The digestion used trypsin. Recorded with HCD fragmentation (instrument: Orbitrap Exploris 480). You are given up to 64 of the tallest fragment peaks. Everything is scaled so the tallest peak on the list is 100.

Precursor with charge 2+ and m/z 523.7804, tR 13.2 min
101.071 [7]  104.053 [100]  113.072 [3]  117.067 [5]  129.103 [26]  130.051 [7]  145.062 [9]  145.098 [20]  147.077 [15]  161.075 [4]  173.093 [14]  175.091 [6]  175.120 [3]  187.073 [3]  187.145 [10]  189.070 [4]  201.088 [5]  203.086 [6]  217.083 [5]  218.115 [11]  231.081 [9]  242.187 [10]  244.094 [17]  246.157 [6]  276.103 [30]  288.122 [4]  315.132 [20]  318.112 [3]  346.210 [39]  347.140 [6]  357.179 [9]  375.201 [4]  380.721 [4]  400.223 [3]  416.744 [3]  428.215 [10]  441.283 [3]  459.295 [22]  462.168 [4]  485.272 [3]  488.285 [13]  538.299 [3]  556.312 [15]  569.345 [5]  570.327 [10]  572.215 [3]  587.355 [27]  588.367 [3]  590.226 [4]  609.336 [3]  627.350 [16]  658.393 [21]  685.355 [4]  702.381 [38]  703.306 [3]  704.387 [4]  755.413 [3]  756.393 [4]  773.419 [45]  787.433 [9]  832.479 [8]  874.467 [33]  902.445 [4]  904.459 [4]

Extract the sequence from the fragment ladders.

The 2+ precursor ion, m/z 523.7804, has neutral mass 1045.546 Da.

y ions read from the C-terminal end; the starting point is water plus a proton (19.018):
y1 175.120: +156.102 = R
y2 246.157: +71.037 = A
y3 375.201: +129.044 = E
y4 488.285: +113.084 = L/I
y5 587.355: +99.070 = V
y6 658.393: +71.038 = A
y7 787.433: +129.040 = E
y8 874.467: +87.034 = S
Whole peptide (MH+) minus the last y ion: 172.09 = possibly A + T

Result: [gap 172.09]SEAVLEAR, incomplete where a mass is shown. L = Leu or Ile.

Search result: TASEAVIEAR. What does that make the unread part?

Gap 172.09 -> TA (172.085)
Calculated mass 1045.540 Da; observed 1045.546 Da.

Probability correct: 99%
Ions assigned:
145.10	a_2
173.09	b_2
175.12	y_1
246.16	y_2
288.12	internal-ASE
375.20	y_3
488.29	y_4
569.35	y_5-H2O
570.33	y_5-NH3
587.36	y_5
658.39	y_6
787.43	y_7
874.47	y_8